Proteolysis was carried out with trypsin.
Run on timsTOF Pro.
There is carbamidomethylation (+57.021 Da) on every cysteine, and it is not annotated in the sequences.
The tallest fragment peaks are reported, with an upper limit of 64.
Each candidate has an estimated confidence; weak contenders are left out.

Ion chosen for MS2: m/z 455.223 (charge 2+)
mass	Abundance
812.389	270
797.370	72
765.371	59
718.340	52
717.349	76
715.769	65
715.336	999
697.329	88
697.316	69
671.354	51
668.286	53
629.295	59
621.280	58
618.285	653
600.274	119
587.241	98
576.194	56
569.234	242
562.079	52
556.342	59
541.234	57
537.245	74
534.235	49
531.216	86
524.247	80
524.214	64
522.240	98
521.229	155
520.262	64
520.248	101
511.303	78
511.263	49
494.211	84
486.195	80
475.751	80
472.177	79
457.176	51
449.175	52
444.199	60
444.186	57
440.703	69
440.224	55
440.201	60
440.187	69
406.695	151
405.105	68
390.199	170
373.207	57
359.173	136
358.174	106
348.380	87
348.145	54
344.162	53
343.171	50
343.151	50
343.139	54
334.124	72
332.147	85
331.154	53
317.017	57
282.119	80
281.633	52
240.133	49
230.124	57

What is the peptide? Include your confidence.
#1 PPPPMNEK - confident

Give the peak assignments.
343.139 internal PMN; 358.174 y6++; 390.199 y3; 406.695 y7++; 472.177 internal PMNE; 520.262 b5; 521.229 y4; 537.245 internal PPPMN; 569.234 internal PPMNE; 600.274 y5-H2O; 618.285 y5; 697.329 y6-H2O; 715.336 y6; 812.389 y7